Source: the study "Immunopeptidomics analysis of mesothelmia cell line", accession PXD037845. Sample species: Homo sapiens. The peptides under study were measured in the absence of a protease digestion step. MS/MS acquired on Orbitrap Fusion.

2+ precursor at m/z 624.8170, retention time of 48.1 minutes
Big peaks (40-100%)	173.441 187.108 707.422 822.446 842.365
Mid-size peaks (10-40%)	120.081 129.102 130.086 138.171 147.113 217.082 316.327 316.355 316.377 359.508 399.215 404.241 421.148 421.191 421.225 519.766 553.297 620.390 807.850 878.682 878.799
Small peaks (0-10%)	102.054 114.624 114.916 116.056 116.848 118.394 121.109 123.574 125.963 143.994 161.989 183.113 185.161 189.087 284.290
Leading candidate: [Gln->pyro-Glu]-QVSEDSGRLFK
Confidence: 99%
Share of listed intensity explained: 38%
Cleavages seen: 6 of 10
Precursor neutral mass: 1247.619 Da
Residues the ladder does not order: Q1-V2, S3-E4, G7-R8, L9-F10
Ion assignments:
102.054 imm(E)
120.081 imm(F)
129.102 y1-18
130.086 y1-17
147.113 y1
183.113 a2
519.766 y9^2
620.390 y5
707.422 y6
822.446 y7
842.365 b8